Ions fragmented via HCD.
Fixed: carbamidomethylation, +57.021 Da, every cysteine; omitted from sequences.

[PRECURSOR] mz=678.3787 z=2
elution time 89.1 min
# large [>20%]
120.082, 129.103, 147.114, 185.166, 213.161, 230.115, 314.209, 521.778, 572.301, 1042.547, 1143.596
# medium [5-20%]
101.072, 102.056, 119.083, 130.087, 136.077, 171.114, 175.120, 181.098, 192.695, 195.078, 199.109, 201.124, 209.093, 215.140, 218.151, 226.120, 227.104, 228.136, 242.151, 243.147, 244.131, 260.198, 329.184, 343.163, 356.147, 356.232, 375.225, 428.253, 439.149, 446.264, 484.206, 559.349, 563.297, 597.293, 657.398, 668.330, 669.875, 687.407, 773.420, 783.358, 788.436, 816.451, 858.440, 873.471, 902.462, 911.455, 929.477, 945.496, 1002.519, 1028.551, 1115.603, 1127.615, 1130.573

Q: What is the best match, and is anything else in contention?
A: {"VLTPEEQLADKL": "almost certain, 99%"}

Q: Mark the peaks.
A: imm. Q 101.07, imm. E 102.06, TP-CO internal 171.11, TP-H2O internal 181.10, a2+ 185.17, TP internal 199.11, PE-H2O internal 209.09, b2+ 213.16, LT internal 215.14, PE internal 227.10, QL internal 242.15, DK internal 244.13, y2+ 260.20, b3+ 314.21, PEE internal 356.15, y3+ 375.23, y4-H2O+ 428.25, y4+ 446.26, PEEQ internal 484.21, y9++ 521.78, y5+ 559.35, y10-H2O++ 563.30, y10++ 572.30, PEEQL internal 597.29, PEEQLA internal 668.33, y6+ 687.41, y7+ 816.45, y8+ 945.50, y9+ 1042.55, y10+ 1143.60

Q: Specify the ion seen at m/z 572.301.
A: m/z 572.301 corresponds to y10++, i.e. the last 10 residues (TPEEQLADKL), charge 2+.

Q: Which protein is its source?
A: Eukaryotic translation initiation factor 3 subunit J (EIF3J, O75822), residues 107 to 118.